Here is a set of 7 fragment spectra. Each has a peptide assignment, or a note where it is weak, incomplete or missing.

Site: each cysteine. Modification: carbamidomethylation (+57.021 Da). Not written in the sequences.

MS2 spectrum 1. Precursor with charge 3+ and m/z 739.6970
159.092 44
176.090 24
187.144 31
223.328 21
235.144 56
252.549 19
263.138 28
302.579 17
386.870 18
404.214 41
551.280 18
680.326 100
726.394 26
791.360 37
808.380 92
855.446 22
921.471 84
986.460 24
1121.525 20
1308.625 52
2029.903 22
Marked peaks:
y4	404.214
y5 +F	551.280
y6 +E	680.326
y7 +Q	808.380
y8 +L	921.471
y10 +EA	1121.525
b2 +VY	263.138
y7-17	791.360
a2	235.144
Hits: {"VYSGVFSGLADEALQEFAGEK": "90%"}
Modified residues: none
Precursor error: +2.5 ppm
Cleavages seen: 7 of 20
Residues whose order the peaks leave open: V1-Y2, S3-D11, E12-A13, A18-K21

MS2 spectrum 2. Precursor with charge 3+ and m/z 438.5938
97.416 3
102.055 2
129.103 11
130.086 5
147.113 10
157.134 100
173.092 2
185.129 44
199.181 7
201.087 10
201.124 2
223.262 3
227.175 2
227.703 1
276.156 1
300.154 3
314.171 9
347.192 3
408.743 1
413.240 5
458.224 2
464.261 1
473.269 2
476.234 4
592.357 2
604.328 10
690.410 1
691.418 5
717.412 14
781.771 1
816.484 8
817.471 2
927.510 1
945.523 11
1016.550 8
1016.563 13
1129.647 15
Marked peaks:
y1 +K	147.113
y2 +E	276.156
y3 +A	347.192
y4 +E	476.234
y5 +K	604.328
y6 +L	717.412
y7 +V	816.484
y7(2+)	408.743
y8 +E	945.523
y8(2+)	473.269
y9 +A	1016.563
y10 +L	1129.647
b2 +AL	185.129
y1-18	129.103
y1-17	130.086
y4-18	458.224
y8-18	927.510
y8-18(2+)	464.261
a2	157.134
AE-28 internal	173.092
LL-28 internal	199.181
AE internal	201.087
LL internal	227.175
AEV internal	300.154
LAE internal	314.171
LAEV internal	413.240
imm E	102.055
Hits: {"ALLAEVLKEAEK": "99%"}
Modified residues: none
Precursor error: -0.5 ppm
Cleavages seen: 10 of 11
Residues whose order the peaks leave open: A1-L2

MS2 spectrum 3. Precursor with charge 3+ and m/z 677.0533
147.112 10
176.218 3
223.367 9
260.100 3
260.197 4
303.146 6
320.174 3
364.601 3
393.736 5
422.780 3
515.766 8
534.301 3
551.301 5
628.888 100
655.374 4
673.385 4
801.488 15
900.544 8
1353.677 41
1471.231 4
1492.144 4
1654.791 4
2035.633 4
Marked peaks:
y1 +K	147.112
y2 +I	260.197
y7	801.488
y8 +V	900.544
b2 +YR	320.174
b5 +PQK	673.385
b6(2+) +L	393.736
b8(2+) +ED	515.766
b2-17	303.146
b5-18	655.374
Hits: {"YRPQKLEDVVGQKDIIK": "99%"}
Modified residues: none
Precursor error: +0.6 ppm
Cleavages seen: 8 of 16
Residues whose order the peaks leave open: Y1-R2, P3-K5, E7-D8, G11-I15

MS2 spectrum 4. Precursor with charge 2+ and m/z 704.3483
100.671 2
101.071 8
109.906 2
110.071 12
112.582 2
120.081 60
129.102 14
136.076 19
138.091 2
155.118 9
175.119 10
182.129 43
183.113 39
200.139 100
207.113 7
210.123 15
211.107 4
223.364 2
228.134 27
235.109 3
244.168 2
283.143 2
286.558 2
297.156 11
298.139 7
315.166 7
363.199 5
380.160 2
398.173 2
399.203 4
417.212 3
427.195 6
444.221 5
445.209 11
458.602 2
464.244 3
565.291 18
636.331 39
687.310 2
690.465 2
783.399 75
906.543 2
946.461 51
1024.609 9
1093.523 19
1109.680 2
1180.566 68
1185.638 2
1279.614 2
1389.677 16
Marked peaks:
y1 +R	175.119
y3 +ST	363.199
y4 +T	464.244
y5 +T	565.291
y6 +A	636.331
y7 +F	783.399
y8 +Y	946.461
y9 +F	1093.523
y10 +S	1180.566
y11 +V	1279.614
b2 +QV	228.134
b3 +S	315.166
b2-18	210.123
b2-17	211.107
b3-18	297.156
b3-17	298.139
b4-18	444.221
b4-17	445.209
a1	101.071
a2	200.139
SF-28 internal	207.113
SF internal	235.109
SFY-18 internal	380.160
SFY internal	398.173
imm F	120.081
imm Y	136.076
Hits: {"QVSFYFATTSTR": "99%"}
Modified residues: none
Precursor error: -0.7 ppm
Cleavages seen: 10 of 11
Residues whose order the peaks leave open: S10-T11

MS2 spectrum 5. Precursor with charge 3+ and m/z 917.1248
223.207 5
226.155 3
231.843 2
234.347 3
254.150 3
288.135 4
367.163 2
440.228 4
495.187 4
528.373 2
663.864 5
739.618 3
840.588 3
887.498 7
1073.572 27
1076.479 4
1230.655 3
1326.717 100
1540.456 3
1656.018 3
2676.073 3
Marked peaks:
y8	887.498
y9 +W	1073.572
y12 +PGV	1326.717
y12(2+)	663.864
b11	1076.479
PGV internal	254.150
PGVW internal	440.228
Hits: {"QQDGTFAADAAFSLPGVWSIQVEGVR": "60%", "something unlisted": "40%"}

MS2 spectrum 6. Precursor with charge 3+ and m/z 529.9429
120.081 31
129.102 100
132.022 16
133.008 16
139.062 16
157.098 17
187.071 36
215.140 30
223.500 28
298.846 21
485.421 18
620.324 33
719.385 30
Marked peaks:
y5	620.324
y6 +V	719.385
b2 +GV	157.098
a2	129.102
GE internal	187.071
Hits: {"GVQGVGEIEVMNISR": "60%", "something unlisted": "40%"}

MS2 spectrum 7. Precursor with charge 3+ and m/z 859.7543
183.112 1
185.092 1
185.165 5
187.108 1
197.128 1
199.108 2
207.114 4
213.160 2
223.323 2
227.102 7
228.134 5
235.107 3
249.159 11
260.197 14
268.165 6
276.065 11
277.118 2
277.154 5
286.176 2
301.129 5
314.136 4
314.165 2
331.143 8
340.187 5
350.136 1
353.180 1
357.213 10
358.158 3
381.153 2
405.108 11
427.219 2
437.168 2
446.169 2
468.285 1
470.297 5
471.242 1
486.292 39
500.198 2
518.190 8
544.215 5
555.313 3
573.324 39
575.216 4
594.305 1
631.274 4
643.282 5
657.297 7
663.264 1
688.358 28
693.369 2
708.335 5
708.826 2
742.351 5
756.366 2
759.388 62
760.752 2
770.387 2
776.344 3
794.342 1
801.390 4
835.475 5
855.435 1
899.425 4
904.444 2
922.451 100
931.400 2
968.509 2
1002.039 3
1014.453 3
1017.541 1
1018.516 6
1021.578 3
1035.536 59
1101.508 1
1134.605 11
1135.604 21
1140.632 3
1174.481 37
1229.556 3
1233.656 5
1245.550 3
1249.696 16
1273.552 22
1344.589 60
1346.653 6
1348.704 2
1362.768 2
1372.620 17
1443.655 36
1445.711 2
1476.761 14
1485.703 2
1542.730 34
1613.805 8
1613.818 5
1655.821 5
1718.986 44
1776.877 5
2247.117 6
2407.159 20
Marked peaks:
y2 +LK	260.197
y4 +PE	486.292
y5 +S	573.324
y6 +D	688.358
y7 +A	759.388
y8 +Y	922.451
y9 +I	1035.536
y10 +V	1134.605
y12 +DV	1348.704
y14 +GA	1476.761
y15 +H	1613.818
y16 +Y	1776.877
y18(2+) +LI	1002.039
y20 +DE	2247.117
y21 +C	2407.159
b3 +AVC	331.143
b4 +D	446.169
b5 +E	575.216
b7 +LI	801.390
b9 +YH	1101.508
b11 +GA	1229.556
b12 +D	1344.589
b13 +V	1443.655
b14 +V	1542.730
b15 +I	1655.821
y4-18	468.285
y5-18	555.313
y8-18	904.444
y9-17	1018.516
SP internal	185.092
VI-28 internal	185.165
PE-28 internal	199.108
YA-28 internal	207.114
VI internal	213.160
PE internal	227.102
YA internal	235.107
IY-28 internal	249.159
CD internal	276.065
IY internal	277.154
YH internal	301.129
SPE internal	314.136
PEL internal	340.187
YAD internal	350.136
DEL internal	358.158
HGAD internal	381.153
CDE internal	405.108
SPEL internal	427.219
YADS internal	437.168
DELI internal	471.242
CDEL internal	518.190
Hits: {"AVCDELIYHGADVVIYADSPELK": "99%"}
Modified residues: only the fixed ones
Precursor error: -2.2 ppm
Cleavages seen: 17 of 22
Residues whose order the peaks leave open: A1-V2, G10-A11, P20-E21, L22-K23

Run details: Sample organism: Nitrososphaera viennensis EN76. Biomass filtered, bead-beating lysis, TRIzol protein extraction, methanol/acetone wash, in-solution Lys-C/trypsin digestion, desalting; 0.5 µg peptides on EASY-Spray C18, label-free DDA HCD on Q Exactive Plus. Digest: trypsin. Acquired on Q Exactive Plus. Where isotope peaks gave a fragment's charge, it was converted to its singly charged m/z.